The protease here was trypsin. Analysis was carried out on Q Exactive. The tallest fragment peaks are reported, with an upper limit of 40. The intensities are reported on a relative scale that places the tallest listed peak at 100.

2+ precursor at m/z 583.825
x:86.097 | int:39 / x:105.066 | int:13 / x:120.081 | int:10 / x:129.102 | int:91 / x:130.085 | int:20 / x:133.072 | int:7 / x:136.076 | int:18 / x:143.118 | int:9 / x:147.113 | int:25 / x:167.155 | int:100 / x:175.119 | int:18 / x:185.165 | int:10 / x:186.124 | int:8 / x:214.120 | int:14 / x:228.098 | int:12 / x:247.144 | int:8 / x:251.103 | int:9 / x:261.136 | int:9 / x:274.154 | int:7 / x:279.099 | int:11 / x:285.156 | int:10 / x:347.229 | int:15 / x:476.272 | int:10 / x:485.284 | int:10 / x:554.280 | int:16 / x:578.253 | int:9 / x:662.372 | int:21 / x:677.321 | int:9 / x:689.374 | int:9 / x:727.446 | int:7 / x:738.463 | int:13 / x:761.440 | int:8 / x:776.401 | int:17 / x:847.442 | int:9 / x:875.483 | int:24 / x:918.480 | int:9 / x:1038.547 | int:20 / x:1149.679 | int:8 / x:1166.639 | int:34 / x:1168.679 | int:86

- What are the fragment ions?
  imm. L/I at 86.097 | y1-18 at 129.102 | y1-17 at 130.085 | imm. Y at 136.076 | y1 at 147.113 | b2-18 at 274.154 | y3 at 347.229 | y4 at 476.272 | y6 at 662.372 | y7 at 761.440 | y8 at 875.483 | y9 at 1038.547 | p at 1166.639

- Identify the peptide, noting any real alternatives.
  KYNVSVESLK (99%)

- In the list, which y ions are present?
  y1, y3, y4, y6, y7, y8 and y9.

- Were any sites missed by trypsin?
  n = 1; after K1.